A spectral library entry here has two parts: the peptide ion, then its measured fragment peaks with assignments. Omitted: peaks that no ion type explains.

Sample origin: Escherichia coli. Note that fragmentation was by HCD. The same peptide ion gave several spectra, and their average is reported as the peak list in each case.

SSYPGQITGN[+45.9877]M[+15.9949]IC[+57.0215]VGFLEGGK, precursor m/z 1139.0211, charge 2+
120.081 9 F immonium
129.102 16 y1-H2O
130.086 8 y1-NH3
136.076 32 Y immonium
147.113 17 y1
204.135 16 y2
261.156 66 y3
283.140 100 int PGQ
317.129 7 int C[+57.0215]VG
320.124 6 b3-H2O
372.189 12 y4-H2O
390.199 47 y4
396.223 33 int PGQI
446.206 7 int YPGQ
497.273 11 int PGQIT
503.281 40 y5
554.287 8 int PGQITG
650.351 12 y6
707.372 57 y7
733.358 9 b7
806.438 15 y8
949.445 9 y9-NH3
966.469 35 y9
1079.543 16 y10
1080.565 14 y10 isotope
Confidence: 99%